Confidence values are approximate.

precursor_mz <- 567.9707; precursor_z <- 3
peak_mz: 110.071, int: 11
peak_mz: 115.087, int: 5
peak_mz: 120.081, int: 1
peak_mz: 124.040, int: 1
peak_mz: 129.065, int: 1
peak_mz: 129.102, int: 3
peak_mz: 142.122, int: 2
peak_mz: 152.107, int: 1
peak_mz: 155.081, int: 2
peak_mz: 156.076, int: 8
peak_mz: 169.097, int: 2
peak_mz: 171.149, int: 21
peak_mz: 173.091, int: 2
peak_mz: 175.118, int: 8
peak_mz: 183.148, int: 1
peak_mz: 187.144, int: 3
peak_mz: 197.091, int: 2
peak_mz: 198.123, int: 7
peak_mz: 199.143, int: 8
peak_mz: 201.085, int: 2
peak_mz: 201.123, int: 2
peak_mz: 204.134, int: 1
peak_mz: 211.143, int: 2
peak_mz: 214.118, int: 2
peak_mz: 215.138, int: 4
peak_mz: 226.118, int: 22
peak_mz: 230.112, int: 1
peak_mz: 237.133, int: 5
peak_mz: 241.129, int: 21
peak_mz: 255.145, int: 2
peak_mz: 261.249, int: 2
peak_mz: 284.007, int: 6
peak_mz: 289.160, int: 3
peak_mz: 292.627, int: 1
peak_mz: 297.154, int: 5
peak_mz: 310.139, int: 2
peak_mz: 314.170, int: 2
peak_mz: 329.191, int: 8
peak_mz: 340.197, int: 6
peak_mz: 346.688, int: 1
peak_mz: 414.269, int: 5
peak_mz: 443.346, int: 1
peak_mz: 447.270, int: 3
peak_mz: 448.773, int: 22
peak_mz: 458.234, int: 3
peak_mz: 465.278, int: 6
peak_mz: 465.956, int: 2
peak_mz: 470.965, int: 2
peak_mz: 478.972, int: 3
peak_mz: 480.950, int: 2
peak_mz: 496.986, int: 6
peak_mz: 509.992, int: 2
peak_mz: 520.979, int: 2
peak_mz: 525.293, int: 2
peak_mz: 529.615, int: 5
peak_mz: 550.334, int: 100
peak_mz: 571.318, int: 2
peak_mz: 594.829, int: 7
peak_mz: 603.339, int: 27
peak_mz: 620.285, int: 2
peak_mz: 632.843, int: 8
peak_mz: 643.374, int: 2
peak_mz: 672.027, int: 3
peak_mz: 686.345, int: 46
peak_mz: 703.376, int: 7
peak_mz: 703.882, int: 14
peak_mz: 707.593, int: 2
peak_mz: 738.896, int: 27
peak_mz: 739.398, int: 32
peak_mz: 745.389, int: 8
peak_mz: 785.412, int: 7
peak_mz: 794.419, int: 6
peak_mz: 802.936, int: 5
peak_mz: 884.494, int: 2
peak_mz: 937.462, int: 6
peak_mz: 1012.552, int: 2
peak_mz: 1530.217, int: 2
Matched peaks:
175.118,y1
448.773,y7^2+
603.339,y10^2+
703.376,y12^2+
738.896,y13^2+
226.118,b2
297.154,b3
686.345,b13^2+
594.829,y10-NH3^2+
794.419,y14-NH3^2+
198.123,a2
310.139,internal-PPD
465.278,internal-HLTI
110.071,imm(H)
739.398,y13^2+ 13C
Best match: PQAAEPPDHLTITRR - 0.99
Calculated monoisotopic mass: 1700.8958 Da
Mass error: -3.3 ppm
Bonds covered: 6 of 14
Order not shown by the fragments: P1-Q2, A4-E5, P6-D8, H9-T13

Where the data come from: Species of origin: Homo sapiens. The enzyme used for digestion was trypsin. The data were collected using HCD fragmentation.